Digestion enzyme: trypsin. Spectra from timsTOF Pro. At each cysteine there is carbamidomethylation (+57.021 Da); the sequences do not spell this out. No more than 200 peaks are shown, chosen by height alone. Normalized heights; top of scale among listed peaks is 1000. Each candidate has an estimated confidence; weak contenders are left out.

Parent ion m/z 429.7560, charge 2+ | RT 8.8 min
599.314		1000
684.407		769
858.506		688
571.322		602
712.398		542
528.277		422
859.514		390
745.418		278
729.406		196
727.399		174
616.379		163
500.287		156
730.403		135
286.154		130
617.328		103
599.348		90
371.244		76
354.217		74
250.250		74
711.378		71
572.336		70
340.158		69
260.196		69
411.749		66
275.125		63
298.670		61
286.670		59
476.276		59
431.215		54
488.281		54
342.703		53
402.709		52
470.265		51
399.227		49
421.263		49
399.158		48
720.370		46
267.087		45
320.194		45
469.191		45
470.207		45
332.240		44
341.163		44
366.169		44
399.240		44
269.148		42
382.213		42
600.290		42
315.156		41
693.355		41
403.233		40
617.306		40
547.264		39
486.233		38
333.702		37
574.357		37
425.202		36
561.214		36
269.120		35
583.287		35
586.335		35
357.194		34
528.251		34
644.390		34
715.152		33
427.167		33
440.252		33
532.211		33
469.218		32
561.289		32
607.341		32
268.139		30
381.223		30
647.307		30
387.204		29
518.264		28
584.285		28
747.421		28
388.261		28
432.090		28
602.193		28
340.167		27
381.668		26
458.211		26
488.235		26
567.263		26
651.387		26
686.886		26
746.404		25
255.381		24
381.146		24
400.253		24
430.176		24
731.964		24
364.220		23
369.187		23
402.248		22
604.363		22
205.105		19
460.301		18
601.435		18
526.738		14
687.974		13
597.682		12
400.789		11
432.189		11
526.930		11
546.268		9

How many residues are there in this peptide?
7 amino acid residues.

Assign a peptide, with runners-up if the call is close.
- IEREALK (confidence 0.98)

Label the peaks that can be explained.
- 260.196: y2
- 371.244: a3
- 381.223: b3-H2O
- 382.213: b3-NH3
- 399.240: b3
- 486.233: internal EREA
- 528.277: b4
- 571.322: a5
- 599.314: b5
- 599.348: y5-NH3
- 616.379: y5
- 684.407: a6
- 712.398: b6
- 745.418: y6
- 858.506: prec
- 859.514: prec+i

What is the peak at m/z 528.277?
What appears at m/z 528.277 is b4, namely the first 4 residues (IERE), charge 1+.